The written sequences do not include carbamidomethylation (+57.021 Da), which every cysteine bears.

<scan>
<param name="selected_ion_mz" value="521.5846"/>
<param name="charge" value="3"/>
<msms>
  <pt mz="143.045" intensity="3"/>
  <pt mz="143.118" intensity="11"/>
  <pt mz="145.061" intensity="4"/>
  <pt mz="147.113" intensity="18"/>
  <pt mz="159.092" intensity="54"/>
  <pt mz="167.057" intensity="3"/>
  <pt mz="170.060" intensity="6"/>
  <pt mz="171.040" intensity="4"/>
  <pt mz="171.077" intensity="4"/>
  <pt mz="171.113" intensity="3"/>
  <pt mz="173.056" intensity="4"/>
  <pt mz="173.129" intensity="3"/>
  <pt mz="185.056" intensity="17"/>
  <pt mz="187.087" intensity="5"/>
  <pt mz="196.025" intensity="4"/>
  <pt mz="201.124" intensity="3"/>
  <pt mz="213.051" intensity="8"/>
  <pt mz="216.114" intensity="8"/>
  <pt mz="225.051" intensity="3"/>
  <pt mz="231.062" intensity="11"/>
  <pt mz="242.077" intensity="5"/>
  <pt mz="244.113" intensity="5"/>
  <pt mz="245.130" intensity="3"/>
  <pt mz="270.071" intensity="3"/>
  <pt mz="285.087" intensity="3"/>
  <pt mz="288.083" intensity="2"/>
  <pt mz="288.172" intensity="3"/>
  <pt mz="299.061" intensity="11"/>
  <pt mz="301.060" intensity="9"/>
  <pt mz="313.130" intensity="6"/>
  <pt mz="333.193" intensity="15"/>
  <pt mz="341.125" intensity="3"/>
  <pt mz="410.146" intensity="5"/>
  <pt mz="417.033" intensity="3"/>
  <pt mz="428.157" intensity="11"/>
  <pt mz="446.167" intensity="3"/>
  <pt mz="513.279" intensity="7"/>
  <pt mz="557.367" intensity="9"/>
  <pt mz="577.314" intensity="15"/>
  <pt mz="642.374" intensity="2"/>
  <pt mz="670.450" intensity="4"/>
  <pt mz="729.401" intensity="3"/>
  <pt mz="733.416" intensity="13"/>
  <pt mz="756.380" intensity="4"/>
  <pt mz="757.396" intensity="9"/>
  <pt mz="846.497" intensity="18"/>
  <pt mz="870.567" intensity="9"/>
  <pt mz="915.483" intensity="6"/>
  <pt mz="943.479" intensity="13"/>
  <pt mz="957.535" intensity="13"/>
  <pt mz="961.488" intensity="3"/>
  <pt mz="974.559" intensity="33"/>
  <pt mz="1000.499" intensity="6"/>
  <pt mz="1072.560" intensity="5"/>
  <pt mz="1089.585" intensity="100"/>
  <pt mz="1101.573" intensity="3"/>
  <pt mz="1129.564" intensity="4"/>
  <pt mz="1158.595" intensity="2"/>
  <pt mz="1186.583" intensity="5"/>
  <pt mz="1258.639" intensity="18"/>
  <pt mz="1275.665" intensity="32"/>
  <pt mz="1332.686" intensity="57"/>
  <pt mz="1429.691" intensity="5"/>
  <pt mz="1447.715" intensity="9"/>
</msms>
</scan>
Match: DN(+0.98)GWDQLRPFWK
Estimated confidence: fairly confident, 95%
Mods: deamidation on N2
Chemical formula: C73H99N19O20
Theoretical neutral mass: 1561.7314 Da
Precursor mass error: +0.4 ppm
Explained intensity: 66%
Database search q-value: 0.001
From protein: Isovaleryl-CoA dehydrogenase, mitochondrial (ivd-1, G5EEH6)
Protein positions: 68-79
Taxon: Caenorhabditis elegans
Residues whose order the peaks leave open: P9-F10
Fragment matches: y8 = 1089.585; y10 = 1332.686; imm W = 159.092; y7 = 974.559; y9 = 1275.665; y6 = 846.497; y1 = 147.113; y9-NH3 = 1258.639; y2 = 333.193; y4 = 577.314; y5 = 733.416; y7-NH3 = 957.535; b2 = 231.062; y11 = 1447.715; b2-H2O = 213.051; int. DQLR = 513.279; y11-H2O = 1429.691; y8-NH3 = 1072.560; int. N(+0.98)G-CO = 145.061; int. N(+0.98)G = 173.056; int. PF = 245.130; b3-H2O = 270.071; b3 = 288.083

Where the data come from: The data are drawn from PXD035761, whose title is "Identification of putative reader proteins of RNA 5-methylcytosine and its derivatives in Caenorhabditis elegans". Species of origin: Caenorhabditis elegans. Experimental condition: material: whole worm lysate, RNA bait pulldown; time: gravid adult; medium: NGM plates with E. coli HB101. Cleaved with trypsin. Mass spectrometer: Q Exactive. Note that fragments of known charge are reported as if singly charged.